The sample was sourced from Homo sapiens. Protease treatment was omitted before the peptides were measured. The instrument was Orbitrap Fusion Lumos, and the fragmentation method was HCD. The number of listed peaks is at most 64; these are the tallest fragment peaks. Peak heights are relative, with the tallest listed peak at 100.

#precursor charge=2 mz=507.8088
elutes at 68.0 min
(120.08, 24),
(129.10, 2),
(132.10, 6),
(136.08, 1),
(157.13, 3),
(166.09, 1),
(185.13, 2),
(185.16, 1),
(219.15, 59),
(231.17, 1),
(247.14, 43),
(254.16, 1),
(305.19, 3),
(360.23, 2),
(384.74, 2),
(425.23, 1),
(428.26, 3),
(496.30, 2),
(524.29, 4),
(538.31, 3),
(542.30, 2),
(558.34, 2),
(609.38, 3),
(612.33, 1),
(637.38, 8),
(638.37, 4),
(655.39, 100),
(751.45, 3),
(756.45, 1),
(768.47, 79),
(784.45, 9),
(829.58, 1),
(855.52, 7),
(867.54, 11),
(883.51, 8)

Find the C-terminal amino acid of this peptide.
Leucine or isoleucine (L/I)

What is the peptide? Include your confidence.
FVIPRGNVL
Assignment confidence: high

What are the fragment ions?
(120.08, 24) imm. F,
(129.10, 2) ?,
(132.10, 6) y1,
(136.08, 1) ?,
(157.13, 3) ?,
(166.09, 1) ?,
(185.13, 2) ?,
(185.16, 1) ?,
(219.15, 59) a2,
(231.17, 1) y2,
(247.14, 43) b2,
(254.16, 1) internal PR,
(305.19, 3) ?,
(360.23, 2) b3,
(384.74, 2) y7^2,
(425.23, 1) internal PRGN,
(428.26, 3) ?,
(496.30, 2) ?,
(524.29, 4) internal PRGNV,
(538.31, 3) ?,
(542.30, 2) ?,
(558.34, 2) y5,
(609.38, 3) ?,
(612.33, 1) ?,
(637.38, 8) ?,
(638.37, 4) y6-NH3,
(655.39, 100) y6,
(751.45, 3) y7-NH3,
(756.45, 1) a7,
(768.47, 79) y7,
(784.45, 9) b7,
(829.58, 1) ?,
(855.52, 7) a8,
(867.54, 11) y8,
(883.51, 8) b8

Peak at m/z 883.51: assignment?
The peak at m/z 883.51 belongs to b8, i.e. the first 8 residues (FVIPRGNV), charge 1+.

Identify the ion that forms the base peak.
The ion y6 gives the peak at m/z 655.39; it corresponds to the last 6 residues (PRGNVL), charge 1+.